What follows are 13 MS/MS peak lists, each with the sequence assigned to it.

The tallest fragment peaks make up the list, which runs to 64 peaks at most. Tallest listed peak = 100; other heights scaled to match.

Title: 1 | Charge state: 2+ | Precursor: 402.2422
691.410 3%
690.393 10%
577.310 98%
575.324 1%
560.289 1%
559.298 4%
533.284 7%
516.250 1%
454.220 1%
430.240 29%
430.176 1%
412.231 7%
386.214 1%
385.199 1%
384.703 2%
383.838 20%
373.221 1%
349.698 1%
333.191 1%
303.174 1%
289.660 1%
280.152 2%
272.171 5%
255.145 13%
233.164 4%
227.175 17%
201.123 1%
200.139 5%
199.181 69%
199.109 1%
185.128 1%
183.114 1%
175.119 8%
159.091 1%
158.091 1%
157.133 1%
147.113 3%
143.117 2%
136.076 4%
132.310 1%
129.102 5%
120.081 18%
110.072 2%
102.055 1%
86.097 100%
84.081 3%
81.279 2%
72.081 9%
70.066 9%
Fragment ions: immonium P at 70.066 | immonium L/I at 86.097 | immonium F at 120.081 | y1-NH3 at 158.091 | y1 at 175.119 | internal TP at 199.109 | a2 at 199.181 | b2 at 227.175 | y2-NH3 at 255.145 | y2 at 272.171 | y5-H2O++ at 280.152 | y3 at 373.221 | y4-H2O at 412.231 | y4 at 430.240 | y5-H2O at 559.298 | y5 at 577.310 | y6 at 690.393
Top hit: LLFGTPR
Reliability: 99%
Competing matches: -
Mods: none
Backbone bonds with an ion: 6 of 6

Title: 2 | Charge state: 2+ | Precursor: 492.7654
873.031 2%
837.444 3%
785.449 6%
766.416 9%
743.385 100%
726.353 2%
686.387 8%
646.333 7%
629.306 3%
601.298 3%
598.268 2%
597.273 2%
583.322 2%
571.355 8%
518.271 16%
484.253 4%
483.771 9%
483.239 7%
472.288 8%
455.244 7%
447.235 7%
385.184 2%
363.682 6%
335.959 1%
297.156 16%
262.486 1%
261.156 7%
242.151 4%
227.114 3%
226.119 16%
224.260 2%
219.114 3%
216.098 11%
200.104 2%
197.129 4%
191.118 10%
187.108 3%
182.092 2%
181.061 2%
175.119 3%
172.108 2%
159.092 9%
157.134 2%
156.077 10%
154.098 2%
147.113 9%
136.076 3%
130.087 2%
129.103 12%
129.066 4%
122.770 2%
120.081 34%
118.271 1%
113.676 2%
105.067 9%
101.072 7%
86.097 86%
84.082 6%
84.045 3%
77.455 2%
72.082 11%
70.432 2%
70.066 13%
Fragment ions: immonium P at 70.066 | immonium Q-NH3 at 84.045 | immonium K-NH3 at 84.082 | immonium L/I at 86.097 | a2 at 101.072 | b2 at 129.066 | y1-H2O at 129.103 | y1-NH3 at 130.087 | y1 at 147.113 | immonium W at 159.092 | internal QA-CO at 172.108 | internal QA at 200.104 | internal PQ at 226.119 | b3 at 242.151 | y2 at 261.156 | internal PQA at 297.156 | y6-NH3++ at 363.682 | y3 at 447.235 | internal PQAW at 483.239 | precursor-NH3++ at 484.253 | y4 at 518.271 | y5-NH3 at 629.306 | y5 at 646.333 | y6-NH3 at 726.353 | y6 at 743.385
Top hit: GALPQAWNK
Reliability: 99%
Competing matches: -
Mods: none
Backbone bonds with an ion: 7 of 8

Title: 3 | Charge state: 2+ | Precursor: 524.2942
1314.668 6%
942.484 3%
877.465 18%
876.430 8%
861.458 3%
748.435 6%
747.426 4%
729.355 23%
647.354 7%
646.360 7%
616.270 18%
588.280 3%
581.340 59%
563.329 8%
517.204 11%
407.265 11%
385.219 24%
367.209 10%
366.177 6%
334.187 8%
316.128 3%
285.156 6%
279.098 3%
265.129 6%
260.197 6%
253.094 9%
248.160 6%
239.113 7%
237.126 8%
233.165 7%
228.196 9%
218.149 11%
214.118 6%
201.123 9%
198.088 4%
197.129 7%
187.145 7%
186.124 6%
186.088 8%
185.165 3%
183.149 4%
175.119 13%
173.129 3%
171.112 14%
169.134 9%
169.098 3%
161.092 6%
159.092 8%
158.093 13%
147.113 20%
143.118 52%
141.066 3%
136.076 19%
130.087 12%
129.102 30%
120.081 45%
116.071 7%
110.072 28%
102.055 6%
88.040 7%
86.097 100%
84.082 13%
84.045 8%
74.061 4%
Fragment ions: immonium E-H2O at 84.045 | immonium K-NH3 at 84.082 | immonium L/I at 86.097 | immonium E at 102.055 | immonium F at 120.081 | y1-H2O at 129.102 | y1-NH3 at 130.087 | a2 at 143.118 | y1 at 147.113 | b2 at 171.112 | y2 at 260.197 | y3 at 407.265 | y6 at 748.435
Top hit: GIEQNVFLK
Reliability: 99%
Competing matches: -
Mods: none
Backbone bonds with an ion: 5 of 8

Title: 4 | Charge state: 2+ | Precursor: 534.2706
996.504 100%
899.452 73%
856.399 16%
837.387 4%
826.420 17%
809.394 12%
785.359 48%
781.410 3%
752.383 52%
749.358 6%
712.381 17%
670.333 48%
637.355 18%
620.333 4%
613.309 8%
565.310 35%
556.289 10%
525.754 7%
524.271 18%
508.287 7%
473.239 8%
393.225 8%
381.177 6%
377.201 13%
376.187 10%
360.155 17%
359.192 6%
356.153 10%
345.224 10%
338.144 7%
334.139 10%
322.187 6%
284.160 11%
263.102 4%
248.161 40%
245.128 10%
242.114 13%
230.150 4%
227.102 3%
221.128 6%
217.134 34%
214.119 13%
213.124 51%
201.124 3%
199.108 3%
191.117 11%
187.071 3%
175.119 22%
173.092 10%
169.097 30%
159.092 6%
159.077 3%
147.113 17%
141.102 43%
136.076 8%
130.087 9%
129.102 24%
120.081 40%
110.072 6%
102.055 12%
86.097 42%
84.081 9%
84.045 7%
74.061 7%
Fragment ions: immonium T at 74.061 | immonium E-H2O at 84.045 | immonium K-NH3 at 84.081 | immonium L/I at 86.097 | immonium E at 102.055 | immonium F at 120.081 | y1-H2O at 129.102 | y1-NH3 at 130.087 | a2 at 141.102 | y1 at 147.113 | b2 at 169.097 | internal PF-CO at 217.134 | y2-H2O at 230.150 | internal PF at 245.128 | y2 at 248.161 | internal FD at 263.102 | y3-H2O at 359.192 | internal PFD at 360.155 | internal FDL at 376.187 | y3 at 377.201 | internal PFDL at 473.239 | y4 at 524.271 | y5-NH3 at 620.333 | y5 at 637.355 | y6 at 752.383 | y7 at 899.452 | y8 at 996.504
Top hit: APFDLFETK
Reliability: 90%
Competing matches: -
Mods: none
Backbone bonds with an ion: 8 of 8

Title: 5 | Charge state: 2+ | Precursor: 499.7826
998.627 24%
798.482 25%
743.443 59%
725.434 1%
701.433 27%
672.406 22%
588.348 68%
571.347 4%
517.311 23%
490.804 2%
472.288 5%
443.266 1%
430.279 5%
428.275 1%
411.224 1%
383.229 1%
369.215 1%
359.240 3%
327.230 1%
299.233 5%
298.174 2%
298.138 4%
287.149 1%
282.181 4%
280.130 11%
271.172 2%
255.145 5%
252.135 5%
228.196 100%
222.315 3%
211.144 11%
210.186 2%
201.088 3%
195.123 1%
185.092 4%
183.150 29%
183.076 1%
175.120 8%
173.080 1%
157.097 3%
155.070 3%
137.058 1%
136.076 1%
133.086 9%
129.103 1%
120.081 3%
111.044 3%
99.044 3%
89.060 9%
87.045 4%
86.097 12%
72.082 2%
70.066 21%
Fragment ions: immonium P at 70.066 | immonium L/I at 86.097 | y1 at 175.120 | b2-H2O at 183.076 | b2 at 201.088 | b3-H2O at 280.130 | internal PIA at 282.181 | b3 at 298.138 | y3 at 359.240 | internal SPIA at 369.215 | a4 at 383.229 | b4 at 411.224 | y4 at 430.279 | y9++ at 443.266 | y5 at 517.311 | y6 at 588.348 | y7 at 701.433 | y8 at 798.482
Top hit: (ac)-ASPIASAALR
Reliability: 99%
Competing matches: -
Mods: acetylation on the N-terminus
Backbone bonds with an ion: 8 of 9

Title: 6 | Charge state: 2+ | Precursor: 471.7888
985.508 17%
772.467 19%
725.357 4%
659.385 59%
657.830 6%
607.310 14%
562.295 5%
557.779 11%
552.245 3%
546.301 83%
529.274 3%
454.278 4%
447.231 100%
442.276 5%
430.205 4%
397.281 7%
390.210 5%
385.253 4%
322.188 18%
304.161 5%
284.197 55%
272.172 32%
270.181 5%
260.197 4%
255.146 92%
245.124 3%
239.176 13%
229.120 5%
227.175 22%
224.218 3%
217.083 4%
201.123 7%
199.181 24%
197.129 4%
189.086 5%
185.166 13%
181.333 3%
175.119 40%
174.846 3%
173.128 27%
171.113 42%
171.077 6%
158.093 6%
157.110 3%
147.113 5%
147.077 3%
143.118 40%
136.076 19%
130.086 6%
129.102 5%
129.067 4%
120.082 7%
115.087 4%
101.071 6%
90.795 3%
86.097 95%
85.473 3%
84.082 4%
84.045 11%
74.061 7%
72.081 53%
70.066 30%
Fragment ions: immonium V at 72.081 | immonium L/I at 86.097 | internal GA-CO at 101.071 | internal GA at 129.067 | a2 at 143.118 | y1-H2O at 157.110 | y1-NH3 at 158.093 | b2 at 171.113 | y1 at 175.119 | internal IL-CO at 199.181 | internal IL at 227.175 | y2-NH3 at 245.124 | internal LVG at 270.181 | b3 at 284.197 | y4 at 390.210 | b4 at 397.281 | y5-NH3 at 430.205 | y5 at 447.231 | y6-NH3 at 529.274 | y6 at 546.301 | y7 at 659.385 | y8 at 772.467
Top hit: AVILVGGASR
Reliability: 99%
Competing matches: -
Mods: none
Backbone bonds with an ion: 6 of 9

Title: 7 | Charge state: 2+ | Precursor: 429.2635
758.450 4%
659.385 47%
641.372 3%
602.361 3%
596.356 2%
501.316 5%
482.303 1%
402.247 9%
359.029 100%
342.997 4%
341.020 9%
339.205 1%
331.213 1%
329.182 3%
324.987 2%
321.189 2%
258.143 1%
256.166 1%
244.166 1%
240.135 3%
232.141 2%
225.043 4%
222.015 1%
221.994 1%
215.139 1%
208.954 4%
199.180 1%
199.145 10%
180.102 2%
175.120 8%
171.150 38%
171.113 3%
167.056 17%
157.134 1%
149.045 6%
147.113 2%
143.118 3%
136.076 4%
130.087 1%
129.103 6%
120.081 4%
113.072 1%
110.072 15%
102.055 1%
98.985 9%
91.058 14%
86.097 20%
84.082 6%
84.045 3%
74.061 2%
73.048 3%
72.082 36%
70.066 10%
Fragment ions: immonium V at 72.082 | immonium T at 74.061 | a2 at 171.150 | y1 at 175.120 | b2 at 199.145 | y2 at 232.141 | internal VGT-H2O at 240.135 | b3 at 256.166 | internal VGT at 258.143 | y7-H2O++ at 321.189 | internal GTVA at 329.182 | y3 at 331.213 | b4-H2O at 339.205 | y4 at 402.247 | y5 at 501.316 | y6 at 602.361 | y7-H2O at 641.372 | y7 at 659.385 | y8 at 758.450
Top hit: VVGTVAVGR
Reliability: 99%
Competing matches: -
Mods: none
Backbone bonds with an ion: 8 of 8

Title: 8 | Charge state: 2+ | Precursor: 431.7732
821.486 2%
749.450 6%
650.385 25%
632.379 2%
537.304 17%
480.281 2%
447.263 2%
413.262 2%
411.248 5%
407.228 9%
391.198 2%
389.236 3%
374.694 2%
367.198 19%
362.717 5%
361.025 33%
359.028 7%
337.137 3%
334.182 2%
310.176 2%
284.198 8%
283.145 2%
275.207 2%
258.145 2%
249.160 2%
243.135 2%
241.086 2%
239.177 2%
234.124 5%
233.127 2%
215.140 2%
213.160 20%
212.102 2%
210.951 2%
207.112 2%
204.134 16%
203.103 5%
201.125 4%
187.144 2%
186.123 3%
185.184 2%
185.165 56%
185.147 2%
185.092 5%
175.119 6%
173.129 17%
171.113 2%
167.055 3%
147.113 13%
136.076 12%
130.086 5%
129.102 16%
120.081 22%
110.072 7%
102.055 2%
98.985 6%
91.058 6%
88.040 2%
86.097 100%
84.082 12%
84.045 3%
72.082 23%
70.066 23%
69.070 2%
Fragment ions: immonium V at 72.082 | immonium K-NH3 at 84.082 | immonium L/I at 86.097 | y1-H2O at 129.102 | y1-NH3 at 130.086 | immonium Y at 136.076 | y1 at 147.113 | internal IG at 171.113 | a2 at 185.165 | y2-H2O at 186.123 | y2 at 204.134 | b2 at 213.160 | internal IGL at 284.198 | y3 at 367.198 | internal GLYG at 391.198 | internal IGLY at 447.263 | y4 at 480.281 | y5 at 537.304 | y6 at 650.385 | y7 at 749.450
Top hit: IVIGLYGK
Reliability: 99%
Competing matches: -
Mods: none
Backbone bonds with an ion: 7 of 7

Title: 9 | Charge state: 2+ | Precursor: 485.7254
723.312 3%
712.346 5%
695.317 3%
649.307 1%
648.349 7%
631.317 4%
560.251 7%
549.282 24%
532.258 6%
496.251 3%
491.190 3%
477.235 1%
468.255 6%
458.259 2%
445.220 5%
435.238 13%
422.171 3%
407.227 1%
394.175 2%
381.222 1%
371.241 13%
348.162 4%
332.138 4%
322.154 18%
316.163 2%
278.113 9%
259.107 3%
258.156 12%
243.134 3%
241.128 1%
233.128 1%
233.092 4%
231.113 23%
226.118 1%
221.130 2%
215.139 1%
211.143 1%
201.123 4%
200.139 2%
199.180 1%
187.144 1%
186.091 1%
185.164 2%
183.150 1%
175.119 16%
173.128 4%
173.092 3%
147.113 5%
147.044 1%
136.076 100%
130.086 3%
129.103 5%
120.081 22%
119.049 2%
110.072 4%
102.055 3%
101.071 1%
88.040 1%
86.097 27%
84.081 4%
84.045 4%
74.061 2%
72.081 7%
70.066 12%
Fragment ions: a1 at 84.045 | immonium L/I at 86.097 | immonium Q at 101.071 | immonium F at 120.081 | immonium Y at 136.076 | y1 at 175.119 | a2 at 231.113 | y2-CH4SO at 258.156 | b2 at 259.107 | internal YN at 278.113 | y2 at 322.154 | y5-NH3++ at 348.162 | y3-CH4SO at 371.241 | a3 at 394.175 | b3 at 422.171 | y3 at 435.238 | y4-NH3 at 532.258 | y4 at 549.282 | y5-CH4SO at 648.349 | y5-NH3 at 695.317 | y5 at 712.346
Top hit: (pyro)-QFYNIM(ox)R
Reliability: 99%
Competing matches: -
Mods: cyclisation to pyroglutamate on the N-terminus and oxidation on M6
Backbone bonds with an ion: 5 of 6

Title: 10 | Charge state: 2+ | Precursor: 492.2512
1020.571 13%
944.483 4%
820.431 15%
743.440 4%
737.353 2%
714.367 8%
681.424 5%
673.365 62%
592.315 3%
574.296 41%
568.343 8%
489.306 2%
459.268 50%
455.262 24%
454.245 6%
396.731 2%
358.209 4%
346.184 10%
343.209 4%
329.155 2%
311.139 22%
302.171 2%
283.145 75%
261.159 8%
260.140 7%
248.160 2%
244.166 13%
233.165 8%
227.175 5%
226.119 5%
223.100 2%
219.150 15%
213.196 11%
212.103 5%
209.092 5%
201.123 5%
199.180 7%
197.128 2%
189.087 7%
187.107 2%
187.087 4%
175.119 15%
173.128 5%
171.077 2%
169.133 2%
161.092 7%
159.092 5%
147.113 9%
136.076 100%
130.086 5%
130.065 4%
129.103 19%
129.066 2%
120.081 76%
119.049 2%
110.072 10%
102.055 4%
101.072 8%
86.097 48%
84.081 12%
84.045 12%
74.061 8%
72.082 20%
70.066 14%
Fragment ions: immonium V at 72.082 | immonium L/I at 86.097 | immonium F at 120.081 | immonium Y at 136.076 | y1 at 175.119 | a2 at 283.145 | b2 at 311.139 | y3-NH3 at 329.155 | y3 at 346.184 | y4 at 459.268 | y5 at 574.296 | y6 at 673.365 | y7 at 820.431
Top hit: YFVDIGNR
Reliability: 99%
Competing matches: -
Mods: none
Backbone bonds with an ion: 6 of 7

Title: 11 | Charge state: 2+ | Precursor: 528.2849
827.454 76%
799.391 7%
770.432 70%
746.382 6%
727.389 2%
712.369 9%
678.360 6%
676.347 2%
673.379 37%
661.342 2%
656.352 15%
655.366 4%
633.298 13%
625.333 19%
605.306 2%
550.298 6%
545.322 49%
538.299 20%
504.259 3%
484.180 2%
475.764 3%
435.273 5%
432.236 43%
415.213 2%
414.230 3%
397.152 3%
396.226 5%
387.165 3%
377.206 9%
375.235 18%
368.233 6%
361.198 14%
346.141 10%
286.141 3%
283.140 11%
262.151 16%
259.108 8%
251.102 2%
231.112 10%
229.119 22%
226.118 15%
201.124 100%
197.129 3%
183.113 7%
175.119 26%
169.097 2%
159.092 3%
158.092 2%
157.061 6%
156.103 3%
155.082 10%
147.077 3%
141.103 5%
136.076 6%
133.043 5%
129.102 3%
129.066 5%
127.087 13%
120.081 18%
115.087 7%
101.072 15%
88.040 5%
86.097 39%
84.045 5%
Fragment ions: immonium Q-NH3 at 84.045 | immonium L/I at 86.097 | a1 at 88.040 | immonium Q at 101.072 | internal GP-CO at 127.087 | internal GP at 155.082 | y1-NH3 at 158.092 | immonium W at 159.092 | y1 at 175.119 | a2 at 201.124 | internal PQ at 226.118 | b2 at 229.119 | internal GPQ at 283.140 | b3 at 286.141 | y2 at 361.198 | y6-NH3++ at 377.206 | internal LGPQ at 396.226 | y7++ at 414.230 | y3-NH3 at 415.213 | y3 at 432.236 | y4 at 545.322 | y5-NH3 at 656.352 | y5 at 673.379 | y6 at 770.432 | y7 at 827.454
Top hit: DLGPQIAWR
Reliability: 99%
Competing matches: -
Mods: none
Backbone bonds with an ion: 7 of 8

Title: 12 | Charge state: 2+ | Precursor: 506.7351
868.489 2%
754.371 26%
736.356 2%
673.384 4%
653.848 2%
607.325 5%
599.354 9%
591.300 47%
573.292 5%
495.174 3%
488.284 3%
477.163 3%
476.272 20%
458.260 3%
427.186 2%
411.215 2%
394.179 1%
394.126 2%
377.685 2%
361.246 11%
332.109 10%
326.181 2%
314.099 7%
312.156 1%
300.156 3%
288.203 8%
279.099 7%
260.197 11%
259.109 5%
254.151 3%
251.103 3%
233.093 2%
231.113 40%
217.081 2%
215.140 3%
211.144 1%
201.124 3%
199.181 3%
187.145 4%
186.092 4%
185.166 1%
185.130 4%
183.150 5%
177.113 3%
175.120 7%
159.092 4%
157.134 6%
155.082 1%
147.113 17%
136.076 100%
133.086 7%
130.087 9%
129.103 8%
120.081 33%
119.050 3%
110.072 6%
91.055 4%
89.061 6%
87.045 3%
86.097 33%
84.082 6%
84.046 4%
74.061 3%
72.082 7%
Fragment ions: immonium T at 74.061 | a1 at 84.046 | immonium K-NH3 at 84.082 | immonium L/I at 86.097 | immonium F at 120.081 | y1-H2O at 129.103 | y1-NH3 at 130.087 | immonium Y at 136.076 | y1 at 147.113 | internal TL-CO at 187.145 | internal TL at 215.140 | internal DT at 217.081 | a2 at 231.113 | internal YD-CO at 251.103 | b2 at 259.109 | y2 at 260.197 | internal YD at 279.099 | internal DDT-H2O at 314.099 | internal DDT at 332.109 | y3 at 361.246 | y6++ at 377.685 | internal YDD at 394.126 | a3 at 394.179 | y4-H2O at 458.260 | y4 at 476.272 | internal YDDT at 495.174 | y5-H2O at 573.292 | y5 at 591.300 | y6-H2O at 736.356 | y6 at 754.371
Top hit: (pyro)-QFYDDTLK
Reliability: 99%
Competing matches: -
Mods: cyclisation to pyroglutamate on the N-terminus
Backbone bonds with an ion: 6 of 7

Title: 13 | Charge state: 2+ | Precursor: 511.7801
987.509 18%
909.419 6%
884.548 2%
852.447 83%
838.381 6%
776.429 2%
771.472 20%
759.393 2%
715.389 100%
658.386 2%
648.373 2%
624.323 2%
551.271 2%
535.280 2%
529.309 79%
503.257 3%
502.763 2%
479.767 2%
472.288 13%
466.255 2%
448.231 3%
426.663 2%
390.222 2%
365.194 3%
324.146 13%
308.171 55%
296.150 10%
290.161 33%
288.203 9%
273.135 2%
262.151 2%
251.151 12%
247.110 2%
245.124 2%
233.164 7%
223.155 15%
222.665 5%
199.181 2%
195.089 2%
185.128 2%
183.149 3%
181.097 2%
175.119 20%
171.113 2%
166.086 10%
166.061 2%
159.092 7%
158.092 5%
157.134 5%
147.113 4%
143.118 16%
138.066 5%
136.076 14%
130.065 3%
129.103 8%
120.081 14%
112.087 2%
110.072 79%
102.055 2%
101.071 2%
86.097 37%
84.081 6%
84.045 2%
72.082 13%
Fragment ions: immonium L/I at 86.097 | immonium H at 110.072 | immonium R-NH3 at 112.087 | a2 at 143.118 | y1-NH3 at 158.092 | immonium W at 159.092 | b2 at 171.113 | y1 at 175.119 | internal IH-CO at 223.155 | y2-NH3 at 245.124 | internal IH at 251.151 | y2 at 262.151 | b3-H2O at 290.161 | internal HW-CO at 296.150 | b3 at 308.171 | internal HW at 324.146 | y4 at 472.288 | y5 at 529.309 | b5 at 551.271 | y6 at 715.389 | y7 at 852.447
Top hit: GIHWGPISR
Reliability: 99%
Competing matches: -
Mods: none
Backbone bonds with an ion: 6 of 8

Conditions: Origin (species): Sordaria macrospora. Proteolysis: trypsin. Measured on Q Exactive HF. The peak lists were processed by MaxQuant, which moves fragments of known charge to their 1+ m/z.